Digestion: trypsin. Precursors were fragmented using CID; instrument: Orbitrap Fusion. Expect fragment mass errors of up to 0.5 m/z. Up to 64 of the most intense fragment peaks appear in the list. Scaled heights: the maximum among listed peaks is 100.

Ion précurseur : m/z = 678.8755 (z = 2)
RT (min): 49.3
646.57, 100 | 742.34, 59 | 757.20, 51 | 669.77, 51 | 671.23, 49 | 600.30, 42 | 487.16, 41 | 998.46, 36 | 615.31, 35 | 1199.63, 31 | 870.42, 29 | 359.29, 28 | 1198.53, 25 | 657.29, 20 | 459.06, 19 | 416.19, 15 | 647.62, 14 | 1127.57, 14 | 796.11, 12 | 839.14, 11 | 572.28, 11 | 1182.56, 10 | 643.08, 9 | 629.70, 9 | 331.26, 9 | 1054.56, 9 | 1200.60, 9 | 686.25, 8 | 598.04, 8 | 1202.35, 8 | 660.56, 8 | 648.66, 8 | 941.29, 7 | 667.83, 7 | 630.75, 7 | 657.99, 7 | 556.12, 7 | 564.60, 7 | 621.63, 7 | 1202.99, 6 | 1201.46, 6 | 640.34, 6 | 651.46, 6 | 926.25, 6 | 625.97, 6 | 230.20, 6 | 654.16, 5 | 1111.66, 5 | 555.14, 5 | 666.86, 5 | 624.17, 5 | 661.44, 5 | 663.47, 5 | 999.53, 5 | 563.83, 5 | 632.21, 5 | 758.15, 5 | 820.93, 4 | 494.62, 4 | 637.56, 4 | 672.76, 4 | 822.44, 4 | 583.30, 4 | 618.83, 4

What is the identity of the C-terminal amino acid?
The residue is arginine (R).

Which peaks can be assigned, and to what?
331.26 → a1
359.29 → b1
416.19 → b2
459.06 → a3
487.16 → b3
572.28 → a4
583.30 → b4-NH3
600.30 → b4
615.31 → y6
669.77 → p-H2O(2+)
671.23 → b5
686.25 → y7
742.34 → b6
757.20 → y8
758.15 → y8 M+1
870.42 → y9
998.46 → y11
999.53 → y11 M+1
1054.56 → b9
1111.66 → b10
1182.56 → b11

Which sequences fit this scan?
[+229.1629]-EGAIAAPSQGAR
Confidence in the match: firm, 99%

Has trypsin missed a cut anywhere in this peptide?
Count: 0.

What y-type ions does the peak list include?
y6, y7, y8, y9 and y11.

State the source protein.
Uncharacterized protein (PAPYR_1468, A0ABQ8UW69), residues 293 to 304.